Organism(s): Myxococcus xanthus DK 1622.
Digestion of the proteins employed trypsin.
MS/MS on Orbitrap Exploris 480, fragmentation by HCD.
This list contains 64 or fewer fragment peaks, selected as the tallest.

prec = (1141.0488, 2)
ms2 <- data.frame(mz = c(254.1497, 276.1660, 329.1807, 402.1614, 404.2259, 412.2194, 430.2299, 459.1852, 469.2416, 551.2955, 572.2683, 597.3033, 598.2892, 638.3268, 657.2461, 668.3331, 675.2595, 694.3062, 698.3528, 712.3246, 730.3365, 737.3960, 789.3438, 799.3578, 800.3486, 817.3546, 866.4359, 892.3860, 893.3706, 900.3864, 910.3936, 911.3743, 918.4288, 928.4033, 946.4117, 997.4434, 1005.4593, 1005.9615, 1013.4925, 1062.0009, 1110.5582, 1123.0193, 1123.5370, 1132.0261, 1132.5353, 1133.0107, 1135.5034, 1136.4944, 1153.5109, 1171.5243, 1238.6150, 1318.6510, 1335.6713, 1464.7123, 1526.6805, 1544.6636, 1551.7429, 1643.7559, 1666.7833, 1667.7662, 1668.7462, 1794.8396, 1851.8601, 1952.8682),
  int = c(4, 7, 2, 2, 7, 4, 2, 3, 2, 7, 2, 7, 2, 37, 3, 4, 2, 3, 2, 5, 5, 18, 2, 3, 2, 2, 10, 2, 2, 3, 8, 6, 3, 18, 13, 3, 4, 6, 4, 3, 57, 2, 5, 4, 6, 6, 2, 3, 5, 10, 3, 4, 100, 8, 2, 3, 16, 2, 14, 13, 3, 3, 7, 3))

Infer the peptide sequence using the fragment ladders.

The precursor ion at m/z 1141.0488 carries charge 2+, so its neutral mass is 2280.083 Da.

y series | from C-terminus | start H2O + H+ (19.018):
y2 276.1660: +257.1482 = a gap (could be E + K, or R + T, in either order)
y3 404.2259: +128.0599 = Q
y4 551.2955: +147.0696 = F
y5 638.3268: +87.0313 = S
y6 737.3960: +99.0692 = V
y7 866.4359: +129.0399 = E
y8 1013.4925: +147.0566 = F
y9 1110.5582: +97.0657 = P
y10 1238.6150: +128.0568 = Q
y11 1335.6713: +97.0563 = P
y12 1464.7123: +129.0410 = E
y13 1551.7429: +87.0306 = S
y14 1666.7833: +115.0404 = D
y15 1794.8396: +128.0563 = Q
y16 1851.8601: +57.0205 = G
What is left from the last y ion to MH+: 429.23 = an unresolved gap

b ions: N-terminus first, starting mass one proton (1.007):
b? 329.1807: +328.1734 = an unresolved gap
b? 430.2299: +101.0492 = T
b? 730.3365: +300.1066 = a gap (could be H + Y, or N + W, in either order)
b? 946.4117: +216.0752 = a gap (could be D + T, or E + S, in either order)
b? 1171.5243: +225.1126 = a gap (could be P + Q, in either order)
b? 1643.7559: +472.2316 = an unresolved gap

That gives [328.1734 Da]TGQDSEPQPFEVSFQ[257.1482 Da]; these steps do not settle the rest.

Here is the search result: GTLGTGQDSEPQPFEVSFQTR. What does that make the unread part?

328.1734 Da is GTLG, whose residues add up to 328.175.
257.1482 Da is TR, whose residues add up to 257.149.
Total: 2280.066 Da calculated, 2280.083 Da from the precursor.

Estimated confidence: strong
Interpreted peaks: b3-H2O 254.15; y2 276.17; b4 329.18; int(TGQD) 402.16; y3 404.23; b5-H2O 412.22; b5 430.23; b6-H2O 469.24; y4 551.30; b7-H2O 597.30; b7-NH3 598.29; y5 638.33; y11^2 668.33; int(PQPFEV) 698.35; b8-H2O 712.32; b8 730.34; y6 737.40; b9-H2O 799.36; b9-NH3 800.35; y7 866.44; b10-H2O 928.40; b10 946.41; y18^2 1005.46; y18^2 M+1 1005.96; y8 1013.49; y19^2 1062.00; y9 1110.56; precursor-H2O^2 1132.03; precursor-NH3^2 1132.54; b12-H2O 1153.51; b12 1171.52; y10 1238.62; y11-NH3 1318.65; y11 1335.67; y12 1464.71; b15-H2O 1526.68; y13 1551.74; b16 1643.76; y14 1666.78; y15 1794.84; y16 1851.86